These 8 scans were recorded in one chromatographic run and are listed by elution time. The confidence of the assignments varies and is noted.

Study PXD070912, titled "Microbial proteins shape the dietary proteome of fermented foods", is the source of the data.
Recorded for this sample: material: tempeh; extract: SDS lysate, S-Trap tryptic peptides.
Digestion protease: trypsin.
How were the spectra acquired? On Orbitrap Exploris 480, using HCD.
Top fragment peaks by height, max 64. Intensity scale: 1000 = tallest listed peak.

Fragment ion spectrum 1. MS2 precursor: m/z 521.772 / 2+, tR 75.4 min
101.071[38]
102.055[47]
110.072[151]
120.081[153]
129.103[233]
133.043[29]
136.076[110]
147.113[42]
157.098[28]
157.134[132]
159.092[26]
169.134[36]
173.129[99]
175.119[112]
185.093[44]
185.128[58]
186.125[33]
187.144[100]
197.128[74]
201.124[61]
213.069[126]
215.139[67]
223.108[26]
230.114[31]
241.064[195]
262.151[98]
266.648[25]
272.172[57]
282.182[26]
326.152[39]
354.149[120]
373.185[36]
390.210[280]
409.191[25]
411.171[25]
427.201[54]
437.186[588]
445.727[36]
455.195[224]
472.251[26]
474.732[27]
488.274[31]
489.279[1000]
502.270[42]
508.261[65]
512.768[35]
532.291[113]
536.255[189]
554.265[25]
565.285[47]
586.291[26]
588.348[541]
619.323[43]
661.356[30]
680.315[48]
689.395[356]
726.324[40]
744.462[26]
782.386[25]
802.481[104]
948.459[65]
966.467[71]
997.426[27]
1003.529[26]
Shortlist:
1) C[+39.9949]PLTVVQSR [75%]
Measured neutral mass: 1041.529 Da
Fragment annotation:
| m/z | ion |
|---|---|
| 175.119 | y1 |
| 262.151 | y2 |
| 390.210 | y3 |
| 489.279 | y4 |
| 588.348 | y5 |
| 689.395 | y6 |
| 802.481 | y7 |
| 241.064 | b2 |
| 354.149 | b3 |
| 455.195 | b4 |
| 554.265 | b5 |
| 373.185 | y3-NH3 |
| 472.251 | y4-NH3 |
| 437.186 | b4-H2O |
| 536.255 | b5-H2O |
| 213.069 | a2 |
| 326.152 | a3 |
| 427.201 | a4 |
| 512.768 | parent-H2O++ |
| 173.129 | internal-TV-CO |
| 187.144 | internal-LT-CO |
| 197.128 | internal-LT-H2O |
| 201.124 | internal-TV |
| 215.139 | internal-LT |
| 101.071 | imm(Q) |

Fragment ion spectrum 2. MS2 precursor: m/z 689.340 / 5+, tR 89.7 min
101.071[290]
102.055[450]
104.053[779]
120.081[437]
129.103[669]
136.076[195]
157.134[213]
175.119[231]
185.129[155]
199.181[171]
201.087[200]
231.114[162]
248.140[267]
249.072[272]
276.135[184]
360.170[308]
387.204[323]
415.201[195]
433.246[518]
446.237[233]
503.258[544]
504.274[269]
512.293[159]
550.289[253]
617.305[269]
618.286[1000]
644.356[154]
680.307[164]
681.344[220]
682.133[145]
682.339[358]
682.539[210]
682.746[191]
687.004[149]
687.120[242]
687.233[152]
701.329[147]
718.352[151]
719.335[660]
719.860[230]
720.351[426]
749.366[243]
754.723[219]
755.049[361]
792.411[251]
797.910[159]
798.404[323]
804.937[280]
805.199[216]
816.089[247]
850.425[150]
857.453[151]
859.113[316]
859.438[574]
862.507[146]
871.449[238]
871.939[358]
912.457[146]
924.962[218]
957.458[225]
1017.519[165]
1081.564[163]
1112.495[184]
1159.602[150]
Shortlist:
1) QFGVTDFVNPKDHNKPVQEVIAEMTN[+0.9840]GGVDR [80%]
Measured neutral mass: 3441.664 Da
Fragment annotation:
| m/z | ion |
|---|---|
| 175.119 | y1 |
| 446.237 | y4 |
| 503.258 | y5 |
| 618.286 | y6 |
| 719.335 | y7 |
| 360.170 | y7++ |
| 850.425 | y23+++ |
| 276.135 | b2 |
| 701.329 | y7-H2O |
| 415.201 | b4-NH3 |
| 1017.519 | b18-H2O++ |
| 101.071 | a1 |
| 248.140 | a2 |
| 102.055 | imm(E) |
| 104.053 | imm(M) |
| 120.081 | imm(F) |

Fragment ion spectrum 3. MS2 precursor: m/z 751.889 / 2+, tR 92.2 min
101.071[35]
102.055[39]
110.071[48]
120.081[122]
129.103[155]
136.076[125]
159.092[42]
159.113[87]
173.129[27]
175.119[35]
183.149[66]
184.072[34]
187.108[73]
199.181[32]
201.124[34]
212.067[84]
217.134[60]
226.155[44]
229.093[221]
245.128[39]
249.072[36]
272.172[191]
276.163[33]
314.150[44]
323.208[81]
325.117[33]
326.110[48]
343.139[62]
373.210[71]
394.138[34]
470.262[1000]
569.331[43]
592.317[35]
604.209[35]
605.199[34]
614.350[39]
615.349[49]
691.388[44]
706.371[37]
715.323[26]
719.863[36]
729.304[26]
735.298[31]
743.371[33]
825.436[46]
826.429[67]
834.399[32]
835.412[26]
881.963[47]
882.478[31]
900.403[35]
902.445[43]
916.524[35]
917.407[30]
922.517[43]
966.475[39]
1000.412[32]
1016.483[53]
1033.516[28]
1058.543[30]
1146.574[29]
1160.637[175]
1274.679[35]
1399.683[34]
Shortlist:
1) NNNPFSFLVPPKE [99%]
Monoisotopic mass: 1501.7565 Da
Measured neutral mass: 1501.763 Da
Fragment annotation:
| m/z | ion |
|---|---|
| 373.210 | y3 |
| 470.262 | y4 |
| 569.331 | y5 |
| 916.524 | y8 |
| 1160.637 | y10 |
| 1274.679 | y11 |
| 229.093 | b2 |
| 343.139 | b3 |
| 1033.516 | b9 |
| 212.067 | b2-NH3 |
| 326.110 | b3-NH3 |
| 917.407 | b8-NH3 |
| 1016.483 | b9-NH3 |
| 743.371 | parent-NH3++ |
| 217.134 | internal-PF-CO |
| 226.155 | internal-PK |
| 245.128 | internal-PF |
| 323.208 | internal-PPK |
| 592.317 | internal-PFSFL |
| 691.388 | internal-PFSFLV |
| 102.055 | imm(E) |
| 120.081 | imm(F) |

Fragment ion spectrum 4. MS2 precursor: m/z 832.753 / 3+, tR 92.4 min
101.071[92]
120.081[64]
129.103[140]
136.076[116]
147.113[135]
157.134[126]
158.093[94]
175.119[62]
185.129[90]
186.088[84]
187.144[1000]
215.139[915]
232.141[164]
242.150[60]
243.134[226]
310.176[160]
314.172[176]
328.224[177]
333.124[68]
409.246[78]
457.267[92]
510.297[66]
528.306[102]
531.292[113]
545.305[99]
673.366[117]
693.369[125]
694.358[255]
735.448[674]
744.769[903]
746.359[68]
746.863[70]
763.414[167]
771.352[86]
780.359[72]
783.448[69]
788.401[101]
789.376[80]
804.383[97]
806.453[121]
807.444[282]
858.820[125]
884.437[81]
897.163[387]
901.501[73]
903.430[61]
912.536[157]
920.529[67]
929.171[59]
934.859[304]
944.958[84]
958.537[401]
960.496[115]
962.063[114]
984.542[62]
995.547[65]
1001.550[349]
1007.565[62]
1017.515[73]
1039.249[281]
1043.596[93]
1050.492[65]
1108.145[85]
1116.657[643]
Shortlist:
1) NAM[+15.9949]FVPHYTLNANSIIYALN[+0.9840]GR [85%]
Monoisotopic mass: 2495.2267 Da
Measured neutral mass: 2495.237 Da
Fragment annotation:
| m/z | ion |
|---|---|
| 175.119 | y1 |
| 232.141 | y2 |
| 531.292 | y5 |
| 694.358 | y6 |
| 807.444 | y7 |
| 920.529 | y8 |
| 1007.565 | y9 |
| 186.088 | b2 |
| 333.124 | b3 |
| 780.359 | b14-NH3++ |
| 158.093 | a2 |
| 120.081 | imm(F) |
| 136.076 | imm(Y) |

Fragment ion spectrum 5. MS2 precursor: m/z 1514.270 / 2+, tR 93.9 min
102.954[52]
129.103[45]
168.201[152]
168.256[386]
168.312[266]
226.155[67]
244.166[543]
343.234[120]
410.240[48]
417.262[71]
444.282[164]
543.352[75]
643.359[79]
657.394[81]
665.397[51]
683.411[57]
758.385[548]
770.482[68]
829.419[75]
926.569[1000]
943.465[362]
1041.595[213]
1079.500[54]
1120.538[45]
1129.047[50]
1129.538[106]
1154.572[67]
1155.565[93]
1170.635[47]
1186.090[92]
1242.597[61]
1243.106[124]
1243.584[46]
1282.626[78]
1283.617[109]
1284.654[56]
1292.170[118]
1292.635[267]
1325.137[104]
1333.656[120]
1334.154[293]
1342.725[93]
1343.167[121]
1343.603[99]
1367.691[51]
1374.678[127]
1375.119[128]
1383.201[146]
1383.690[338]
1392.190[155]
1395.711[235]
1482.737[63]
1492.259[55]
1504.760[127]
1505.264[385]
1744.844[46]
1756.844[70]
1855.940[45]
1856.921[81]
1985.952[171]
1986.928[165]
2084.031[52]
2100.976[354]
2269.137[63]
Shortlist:
1) FRLPEDANPNQISC[+57.0215]TLEN[+0.9840]GVLNVTVPK picked at isotope +1 [90%]
Monoisotopic mass: 3025.5179 Da
Measured neutral mass: 3026.525 Da (M+1 peak)
Fragment annotation:
| m/z | ion |
|---|---|
| 244.166 | y2 |
| 343.234 | y3 |
| 444.282 | y4 |
| 543.352 | y5 |
| 657.394 | y6 |
| 770.482 | y7 |
| 926.569 | y9 |
| 1041.595 | y10 |
| 1170.635 | y11 |
| 2269.137 | y21 |
| 417.262 | b3 |
| 643.359 | b5 |
| 758.385 | b6 |
| 829.419 | b7 |
| 943.465 | b8 |
| 1154.572 | b10 |
| 1282.626 | b11 |
| 1395.711 | b12 |
| 1482.737 | b13 |
| 1856.921 | b16 |
| 1985.952 | b17 |
| 2100.976 | b18 |
| 1079.500 | b19++ |
| 1129.047 | b20++ |
| 1242.597 | b22++ |
| 1392.190 | b25++ |
| 129.103 | y1-H2O |
| 226.155 | y2-H2O |
| 1855.940 | y17-NH3 |
| 1283.617 | b23-NH3++ |
| 1333.656 | b24-H2O++ |
| 1334.154 | b24-NH3++ |
| 1383.201 | b25-H2O++ |
| 1383.690 | b25-NH3++ |
| 1504.760 | parent-H2O++ |
| 1505.264 | parent-NH3++ |
| 1243.106 | b22++ isotope |

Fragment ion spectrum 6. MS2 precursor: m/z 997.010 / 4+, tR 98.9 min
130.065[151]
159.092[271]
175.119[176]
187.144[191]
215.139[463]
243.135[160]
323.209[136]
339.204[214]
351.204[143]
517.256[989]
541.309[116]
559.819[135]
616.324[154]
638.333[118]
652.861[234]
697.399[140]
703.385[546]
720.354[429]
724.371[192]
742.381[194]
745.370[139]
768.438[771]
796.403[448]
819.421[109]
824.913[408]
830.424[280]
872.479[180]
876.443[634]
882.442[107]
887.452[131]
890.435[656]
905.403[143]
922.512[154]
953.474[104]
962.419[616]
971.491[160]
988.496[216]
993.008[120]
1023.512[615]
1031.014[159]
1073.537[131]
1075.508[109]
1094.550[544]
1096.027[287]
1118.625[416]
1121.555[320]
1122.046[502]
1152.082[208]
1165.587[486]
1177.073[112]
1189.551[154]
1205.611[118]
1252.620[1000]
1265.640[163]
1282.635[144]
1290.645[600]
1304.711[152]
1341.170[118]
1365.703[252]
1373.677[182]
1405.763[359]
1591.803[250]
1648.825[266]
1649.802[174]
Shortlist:
1) GIRVN[+0.9840]GVAPGPVWTPIQPASKPAEMIQNLGC[+57.0215]EVPMNR [40%]
Measured neutral mass: 3984.011 Da
Fragment annotation:
| m/z | ion |
|---|---|
| 175.119 | y1 |
| 517.256 | y4 |
| 616.324 | y5 |
| 745.370 | y6 |
| 905.403 | y7 |
| 962.419 | y8 |
| 1075.508 | y9 |
| 1189.551 | y10 |
| 1121.555 | y20++ |
| 1290.645 | y23++ |
| 1341.170 | y24++ |
| 541.309 | b5 |
| 697.399 | b7 |
| 768.438 | b8 |
| 922.512 | b10 |
| 1118.625 | b12 |
| 559.819 | b12++ |
| 1304.711 | b13 |
| 652.861 | b13++ |
| 1405.763 | b14 |
| 703.385 | b14++ |
| 872.479 | b17++ |
| 1177.073 | y21-NH3++ |
| 339.204 | internal-PIQ |
| 351.204 | internal-PGPV |
| 638.333 | internal-PGPVWT |
| 159.092 | imm(W) |

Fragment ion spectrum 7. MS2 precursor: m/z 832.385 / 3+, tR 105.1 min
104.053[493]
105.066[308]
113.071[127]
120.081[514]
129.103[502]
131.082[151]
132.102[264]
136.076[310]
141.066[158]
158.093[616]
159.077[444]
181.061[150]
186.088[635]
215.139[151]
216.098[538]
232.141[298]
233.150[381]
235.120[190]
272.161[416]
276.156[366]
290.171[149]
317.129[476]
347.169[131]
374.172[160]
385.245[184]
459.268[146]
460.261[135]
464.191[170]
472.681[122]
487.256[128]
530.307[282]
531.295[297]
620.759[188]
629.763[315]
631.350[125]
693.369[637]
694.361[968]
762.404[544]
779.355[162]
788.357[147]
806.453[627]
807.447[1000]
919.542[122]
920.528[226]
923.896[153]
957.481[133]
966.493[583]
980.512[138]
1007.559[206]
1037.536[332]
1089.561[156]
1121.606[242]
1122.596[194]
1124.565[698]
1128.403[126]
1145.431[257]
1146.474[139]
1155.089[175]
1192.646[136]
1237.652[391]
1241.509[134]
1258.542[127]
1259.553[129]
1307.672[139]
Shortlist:
1) QQEEENEGSNILSGFAPEFLKE [90%]
Monoisotopic mass: 2494.1500 Da
Measured neutral mass: 2494.133 Da
Fragment annotation:
| m/z | ion |
|---|---|
| 276.156 | y2 |
| 762.404 | y6 |
| 980.512 | y8 |
| 1037.536 | y9 |
| 1124.565 | y10 |
| 1237.652 | y11 |
| 1145.431 | b10 |
| 1128.403 | b10-NH3 |
| 1241.509 | b11-NH3 |
| 120.081 | imm(F) |

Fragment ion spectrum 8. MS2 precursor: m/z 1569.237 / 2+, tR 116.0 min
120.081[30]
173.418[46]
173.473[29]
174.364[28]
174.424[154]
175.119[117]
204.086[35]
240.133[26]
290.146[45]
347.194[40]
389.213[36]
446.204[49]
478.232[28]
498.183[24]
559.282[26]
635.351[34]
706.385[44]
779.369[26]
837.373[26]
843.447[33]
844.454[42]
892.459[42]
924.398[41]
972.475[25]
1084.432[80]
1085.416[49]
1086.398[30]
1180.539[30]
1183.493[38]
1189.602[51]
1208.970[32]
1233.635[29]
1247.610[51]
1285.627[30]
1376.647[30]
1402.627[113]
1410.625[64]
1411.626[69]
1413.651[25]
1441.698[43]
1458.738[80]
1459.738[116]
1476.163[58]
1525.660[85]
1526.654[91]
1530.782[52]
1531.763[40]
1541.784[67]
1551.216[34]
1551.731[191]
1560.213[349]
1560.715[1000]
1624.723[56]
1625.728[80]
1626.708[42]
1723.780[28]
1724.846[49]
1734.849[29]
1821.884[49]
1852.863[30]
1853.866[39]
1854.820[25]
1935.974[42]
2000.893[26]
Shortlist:
1) SVFPYGQIMNFEVVDGGLVC[+57.0215]STEEMAEK picked at isotope +1 [65%]
2) SVFPYGQIMN[+0.9840]FEVVDGGLVC[+57.0215]STEEMAEK [25%]
Either deamidation, or the instrument picked a heavier isotope.
Measured neutral mass: 3136.459 Da (M+1 peak)
Fragment annotation, taking the likeliest candidate:
| m/z | ion |
|---|---|
| 347.194 | y3 |
| 478.232 | y4 |
| 837.373 | y7 |
| 924.398 | y8 |
| 1084.432 | y9 |
| 1183.493 | y10 |
| 1410.625 | y13 |
| 1525.660 | y14 |
| 1624.723 | y15 |
| 1723.780 | y16 |
| 1852.863 | y17 |
| 779.369 | b7 |
| 892.459 | b8 |
| 1413.651 | b12 |
| 1560.213 | parent-NH3++ |
| 446.204 | internal-PYGQ |
| 120.081 | imm(F) |
| 1411.626 | y13 isotope |
| 1526.654 | y14 isotope |
| 1560.715 | parent-NH3++ isotope |
| 1625.728 | y15 isotope |
| 1853.866 | y17 isotope |